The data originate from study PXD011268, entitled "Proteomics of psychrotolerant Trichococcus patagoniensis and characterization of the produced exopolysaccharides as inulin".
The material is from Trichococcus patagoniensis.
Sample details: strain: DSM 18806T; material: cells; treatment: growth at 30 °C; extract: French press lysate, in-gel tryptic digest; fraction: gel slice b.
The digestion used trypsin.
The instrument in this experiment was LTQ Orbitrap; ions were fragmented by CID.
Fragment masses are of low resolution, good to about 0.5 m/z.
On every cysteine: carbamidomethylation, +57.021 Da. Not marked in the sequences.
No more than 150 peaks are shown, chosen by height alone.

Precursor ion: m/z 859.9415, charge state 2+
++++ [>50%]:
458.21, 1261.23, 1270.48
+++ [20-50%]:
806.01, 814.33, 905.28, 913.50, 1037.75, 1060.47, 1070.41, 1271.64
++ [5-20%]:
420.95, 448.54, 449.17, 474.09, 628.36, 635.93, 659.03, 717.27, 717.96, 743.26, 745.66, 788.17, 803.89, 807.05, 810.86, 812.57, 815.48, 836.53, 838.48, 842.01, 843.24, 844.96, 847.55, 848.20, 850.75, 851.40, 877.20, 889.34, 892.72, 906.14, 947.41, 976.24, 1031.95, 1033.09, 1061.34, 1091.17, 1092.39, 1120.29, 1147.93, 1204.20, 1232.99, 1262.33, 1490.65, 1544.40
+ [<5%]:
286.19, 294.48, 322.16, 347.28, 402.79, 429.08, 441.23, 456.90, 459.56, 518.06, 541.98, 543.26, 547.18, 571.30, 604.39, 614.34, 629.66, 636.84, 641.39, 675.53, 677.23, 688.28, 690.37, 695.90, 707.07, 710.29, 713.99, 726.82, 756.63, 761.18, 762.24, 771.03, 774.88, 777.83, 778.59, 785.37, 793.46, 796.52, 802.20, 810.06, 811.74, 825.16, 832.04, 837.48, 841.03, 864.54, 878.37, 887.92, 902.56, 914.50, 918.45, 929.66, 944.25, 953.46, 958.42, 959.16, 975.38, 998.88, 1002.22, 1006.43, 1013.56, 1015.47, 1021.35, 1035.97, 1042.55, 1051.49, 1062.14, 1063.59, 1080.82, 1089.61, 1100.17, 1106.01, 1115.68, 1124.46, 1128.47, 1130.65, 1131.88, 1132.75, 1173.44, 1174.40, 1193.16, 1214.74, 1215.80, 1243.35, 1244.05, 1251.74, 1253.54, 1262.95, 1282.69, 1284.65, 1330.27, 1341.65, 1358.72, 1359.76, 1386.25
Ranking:
- VEGYPLFVADGLPGER - 0.99
Elemental formula: C79H119N19O24
Calculated mass: 1717.8675 Da
Mass error: +0.5 ppm
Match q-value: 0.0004
Source protein: 23S rRNA m(5)U-1939 methyltransferase (C8U37_10689, A0A2T5IMB5)
Protein positions: 33-48
Protein's organism: Trichococcus patagoniensis
Neutral mass: 1717.868 Da
Peak labels: 420.95 a4, 449.17 b4, 458.21 y4, 518.06 a5, 628.36 y6, 635.93 y12(2+), 659.03 b6, 743.26 y7, 745.66 y14(2+), 788.17 b7-18, 806.01 b7, 807.05 b7 13C, 814.33 y8, 815.48 y8 13C, 850.75 parent-18(2+), 877.20 a8, 905.28 b8, 906.14 b8 13C, 913.50 y9, 914.50 y9 13C, 976.24 b9, 1060.47 y10, 1061.34 y10 13C, 1091.17 b10, 1173.44 y11, 1174.40 y11 13C, 1261.23 b12, 1262.33 b12 13C, 1270.48 y12, 1271.64 y12 13C, 1490.65 y14, 1544.40 b15